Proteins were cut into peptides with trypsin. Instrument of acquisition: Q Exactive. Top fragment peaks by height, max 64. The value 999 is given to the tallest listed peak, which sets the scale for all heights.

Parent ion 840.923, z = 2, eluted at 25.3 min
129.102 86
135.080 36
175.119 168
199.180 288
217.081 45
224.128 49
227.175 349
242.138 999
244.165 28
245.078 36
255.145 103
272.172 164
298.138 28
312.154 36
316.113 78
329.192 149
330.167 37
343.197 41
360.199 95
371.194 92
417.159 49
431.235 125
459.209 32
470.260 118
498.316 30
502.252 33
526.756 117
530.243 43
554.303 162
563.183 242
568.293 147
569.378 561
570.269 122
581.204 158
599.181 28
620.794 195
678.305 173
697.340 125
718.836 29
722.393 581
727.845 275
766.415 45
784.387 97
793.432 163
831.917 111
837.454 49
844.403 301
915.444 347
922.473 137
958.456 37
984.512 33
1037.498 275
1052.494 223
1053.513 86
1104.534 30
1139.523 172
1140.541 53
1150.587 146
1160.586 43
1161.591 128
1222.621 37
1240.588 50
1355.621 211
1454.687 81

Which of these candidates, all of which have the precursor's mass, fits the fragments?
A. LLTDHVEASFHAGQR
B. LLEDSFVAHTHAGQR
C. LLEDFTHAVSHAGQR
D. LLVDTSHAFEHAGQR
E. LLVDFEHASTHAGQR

Chosen: D (LLVDTSHAFEHAGQR). Matching the b and y ions to the spectrum gives 8 for A, 8 for B, 8 for C, 22 for D and 12 for E.

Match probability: 99%
Peak assignments: 175.12 (y1), 199.18 (a2), 217.08 (internal DT), 227.18 (b2), 360.20 (y3), 431.24 (y4), 526.76 (y9++), 568.29 (y5), 570.27 (y10++), 620.79 (y11++), 678.31 (y12++), 697.34 (y6), 718.84 (y13-H2O++), 727.85 (y13++), 766.42 (b7), 784.39 (y14++), 831.92 (precursor-H2O++), 837.45 (b8), 844.40 (y7), 915.44 (y8), 984.51 (b9), 1052.49 (y9), 1139.52 (y10), 1240.59 (y11), 1355.62 (y12), 1454.69 (y13)